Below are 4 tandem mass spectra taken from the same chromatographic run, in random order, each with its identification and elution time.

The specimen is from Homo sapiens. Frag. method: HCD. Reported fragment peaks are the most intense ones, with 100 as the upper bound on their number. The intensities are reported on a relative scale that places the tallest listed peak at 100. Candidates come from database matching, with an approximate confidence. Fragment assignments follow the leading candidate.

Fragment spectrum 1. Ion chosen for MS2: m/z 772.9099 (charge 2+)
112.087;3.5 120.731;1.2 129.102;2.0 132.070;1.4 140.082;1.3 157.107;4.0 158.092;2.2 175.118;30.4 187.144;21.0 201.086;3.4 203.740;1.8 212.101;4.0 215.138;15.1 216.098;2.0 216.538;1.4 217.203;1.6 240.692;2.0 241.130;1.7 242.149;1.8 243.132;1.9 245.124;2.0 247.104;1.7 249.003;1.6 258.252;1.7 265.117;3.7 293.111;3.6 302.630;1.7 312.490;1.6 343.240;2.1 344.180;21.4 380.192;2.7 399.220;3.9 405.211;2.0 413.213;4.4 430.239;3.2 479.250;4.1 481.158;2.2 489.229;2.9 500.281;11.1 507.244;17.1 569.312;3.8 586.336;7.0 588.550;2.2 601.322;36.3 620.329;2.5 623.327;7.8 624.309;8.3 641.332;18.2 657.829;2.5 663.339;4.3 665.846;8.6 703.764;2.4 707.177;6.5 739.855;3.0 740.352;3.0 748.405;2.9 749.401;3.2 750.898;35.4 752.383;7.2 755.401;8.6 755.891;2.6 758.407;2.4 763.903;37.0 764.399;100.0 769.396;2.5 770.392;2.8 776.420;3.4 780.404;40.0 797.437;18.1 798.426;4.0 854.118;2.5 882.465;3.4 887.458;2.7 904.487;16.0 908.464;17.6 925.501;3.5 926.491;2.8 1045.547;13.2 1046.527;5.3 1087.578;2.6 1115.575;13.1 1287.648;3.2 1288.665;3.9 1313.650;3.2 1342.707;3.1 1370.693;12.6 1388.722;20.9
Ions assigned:
mz,ion
175.118,y1 +R
430.239,y4 +PAS
641.332,y6 +PN
769.396,y7 +Q
882.465,y8 +L
1045.547,y9 +Y
1287.648,y11 +IE
1388.722,y12 +T
500.281,b4
663.339,b5 +Y
776.420,b6 +L
904.487,b7 +Q
1115.575,b9 +PN
1370.693,b12 +PAS
157.107,y1-H2O
158.092,y1-NH3
245.124,y2-NH3
413.213,y4-NH3
623.327,y6-H2O
624.309,y6-NH3
752.383,y7-NH3
241.130,b2-NH3
758.407,b6-H2O
887.458,b7-NH3
343.240,a3
1087.578,a9
1342.707,a12
763.903,prec-H2O²⁺
764.399,prec-NH3²⁺
187.144,TI-CO internal
212.101,PN internal
215.138,TI internal
242.149,LQ internal
243.132,IE internal
265.117,EY-CO internal
293.111,EY internal
344.180,TIE internal
380.192,PNPA internal
405.211,YLQ internal
507.244,TIEY internal
112.087,R-NH3 immonium
Assignment: RTIEYLQPNPASR - 0.99
RT: 33.1 min

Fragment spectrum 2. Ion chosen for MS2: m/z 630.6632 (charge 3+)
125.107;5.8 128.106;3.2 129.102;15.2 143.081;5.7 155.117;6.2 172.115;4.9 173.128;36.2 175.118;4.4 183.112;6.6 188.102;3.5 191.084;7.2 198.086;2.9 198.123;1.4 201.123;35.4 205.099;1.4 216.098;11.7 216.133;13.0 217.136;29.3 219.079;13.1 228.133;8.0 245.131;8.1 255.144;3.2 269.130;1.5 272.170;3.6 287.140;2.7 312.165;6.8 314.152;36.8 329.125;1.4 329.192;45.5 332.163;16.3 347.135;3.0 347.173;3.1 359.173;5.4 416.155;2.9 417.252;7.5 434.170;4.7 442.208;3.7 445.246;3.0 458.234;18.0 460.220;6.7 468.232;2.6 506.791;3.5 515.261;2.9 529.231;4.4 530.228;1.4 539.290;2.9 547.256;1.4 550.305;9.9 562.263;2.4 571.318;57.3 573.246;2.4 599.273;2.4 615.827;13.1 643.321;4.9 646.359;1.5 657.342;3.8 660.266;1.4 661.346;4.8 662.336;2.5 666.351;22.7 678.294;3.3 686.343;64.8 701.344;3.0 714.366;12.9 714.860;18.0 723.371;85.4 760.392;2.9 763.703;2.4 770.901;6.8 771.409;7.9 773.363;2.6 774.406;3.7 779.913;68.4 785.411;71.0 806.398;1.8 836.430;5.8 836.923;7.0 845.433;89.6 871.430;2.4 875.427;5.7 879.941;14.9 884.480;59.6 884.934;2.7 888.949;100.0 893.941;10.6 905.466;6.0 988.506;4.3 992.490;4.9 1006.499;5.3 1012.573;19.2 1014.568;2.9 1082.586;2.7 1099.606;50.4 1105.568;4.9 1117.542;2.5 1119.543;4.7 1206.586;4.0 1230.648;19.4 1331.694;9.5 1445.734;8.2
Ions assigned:
mz,ion
771.409,y7
884.480,y8 +I
1012.573,y9 +K
506.791,y9²⁺
1099.606,y10 +S
550.305,y10²⁺
1230.648,y11 +M
615.827,y11²⁺
1331.694,y12 +T
666.351,y12²⁺
1445.734,y13 +N
723.371,y13²⁺
779.913,y14²⁺ +I
845.433,y15²⁺ +M
888.949,y16²⁺ +S
201.123,b2 +LS
332.163,b3 +M
445.246,b4 +I
1006.499,b9
1082.586,y10-NH3
657.342,y12-H2O²⁺
714.366,y13-H2O²⁺
714.860,y13-NH3²⁺
770.901,y14-H2O²⁺
836.430,y15-H2O²⁺
836.923,y15-NH3²⁺
879.941,y16-H2O²⁺
183.112,b2-H2O
314.152,b3-H2O
773.363,b7-H2O
173.128,a2
188.102,NT-CO internal
191.084,SM-CO internal
198.086,NT-H2O internal
198.123,SK-H2O internal
216.098,NT internal
216.133,SK internal
217.136,MI-CO internal
219.079,SM internal
228.133,IN internal
245.131,MI internal
329.125,NTM-H2O internal
347.135,NTM internal
347.173,MSK internal
359.173,MIN internal
460.220,MINT internal
Assignment: LSMINTMSKIRGQEKGP - 0.90
RT: 49.6 min

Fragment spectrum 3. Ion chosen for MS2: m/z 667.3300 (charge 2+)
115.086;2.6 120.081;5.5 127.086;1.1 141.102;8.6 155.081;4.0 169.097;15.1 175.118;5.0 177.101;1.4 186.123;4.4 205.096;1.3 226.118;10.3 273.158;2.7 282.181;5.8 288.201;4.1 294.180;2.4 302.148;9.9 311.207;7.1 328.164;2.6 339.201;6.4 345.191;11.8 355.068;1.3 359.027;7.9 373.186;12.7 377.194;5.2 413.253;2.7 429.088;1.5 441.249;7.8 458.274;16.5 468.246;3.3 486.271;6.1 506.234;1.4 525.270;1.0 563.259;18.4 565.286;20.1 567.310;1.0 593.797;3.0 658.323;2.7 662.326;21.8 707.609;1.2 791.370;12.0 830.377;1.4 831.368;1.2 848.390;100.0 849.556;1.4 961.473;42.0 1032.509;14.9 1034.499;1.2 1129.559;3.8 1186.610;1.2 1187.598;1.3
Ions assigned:
mz,ion
175.118,y1 +R
377.194,y3 +AM
506.234,y4 +E
563.259,y5 +G
662.326,y6 +V
791.370,y7 +E
848.390,y8 +G
961.473,y9 +L
1032.509,y10 +A
1129.559,y11 +P
565.286,y11²⁺
593.797,y12²⁺ +G
205.096,b2 +FG
302.148,b3 +P
373.186,b4 +A
486.271,b5 +L
830.377,y8-H2O
831.368,y8-NH3
177.101,a2
345.191,a4
458.274,a5
658.323,prec-H2O²⁺
127.086,GP-CO internal
141.102,PA-CO internal
155.081,GP internal
169.097,PA internal
226.118,GPA internal
282.181,PAL internal
339.201,GPAL internal
468.246,PALGE internal
567.310,PALGEV internal
120.081,F immonium
Assignment: FGPALGEVGEAMR - 0.99
RT: 43.7 min

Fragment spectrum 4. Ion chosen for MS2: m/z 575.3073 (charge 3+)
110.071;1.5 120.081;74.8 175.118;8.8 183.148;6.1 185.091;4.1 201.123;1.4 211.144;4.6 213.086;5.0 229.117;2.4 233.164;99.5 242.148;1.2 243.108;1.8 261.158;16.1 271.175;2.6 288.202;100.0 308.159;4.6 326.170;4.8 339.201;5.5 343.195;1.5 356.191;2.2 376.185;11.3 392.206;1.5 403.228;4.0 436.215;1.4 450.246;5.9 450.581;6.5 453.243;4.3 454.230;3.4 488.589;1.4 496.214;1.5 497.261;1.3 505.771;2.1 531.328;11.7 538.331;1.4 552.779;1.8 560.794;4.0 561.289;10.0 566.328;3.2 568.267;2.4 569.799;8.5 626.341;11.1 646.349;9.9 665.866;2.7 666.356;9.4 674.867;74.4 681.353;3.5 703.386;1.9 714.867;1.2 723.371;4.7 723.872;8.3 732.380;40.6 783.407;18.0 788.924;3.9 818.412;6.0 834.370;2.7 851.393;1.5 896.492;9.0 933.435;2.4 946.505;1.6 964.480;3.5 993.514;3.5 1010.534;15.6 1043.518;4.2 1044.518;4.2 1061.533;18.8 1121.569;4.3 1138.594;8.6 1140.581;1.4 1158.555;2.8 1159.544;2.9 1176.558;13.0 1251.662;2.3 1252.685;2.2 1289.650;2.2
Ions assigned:
mz,ion
175.118,y1 +R
288.202,y2 +L
403.228,y3 +D
531.328,y4 +K
646.349,y5 +D
783.407,y6 +H
392.206,y6²⁺
896.492,y7 +L
1010.534,y8 +N
505.771,y8²⁺
1138.594,y9 +Q
569.799,y9²⁺
626.341,y10²⁺ +L
674.867,y11²⁺ +P
450.246,y11³⁺
732.380,y12²⁺ +D
488.589,y12³⁺
788.924,y13²⁺ +I
261.158,b2 +FI
376.185,b3 +D
271.175,y2-NH3
993.514,y8-NH3
497.261,y8-NH3²⁺
1121.569,y9-NH3
560.794,y9-H2O²⁺
561.289,y9-NH3²⁺
665.866,y11-H2O²⁺
666.356,y11-NH3²⁺
723.371,y12-H2O²⁺
723.872,y12-NH3²⁺
1061.533,b9-NH3
1176.558,b10-NH3
233.164,a2
183.148,PL-CO internal
185.091,DP-CO internal
201.123,ID-CO internal
211.144,PL internal
213.086,DP internal
229.117,ID internal
242.148,LQ internal
243.108,QN internal
326.170,IDP internal
339.201,PLQ internal
356.191,LQN internal
453.243,PLQN internal
454.230,DPLQ internal
496.214,HDKD internal
566.328,PLQNL internal
703.386,PLQNLH internal
110.071,H immonium
120.081,F immonium
450.581,y11³⁺ isotope
Assignment: FIDPLQNLHDKDLR - 0.99
RT: 43.1 min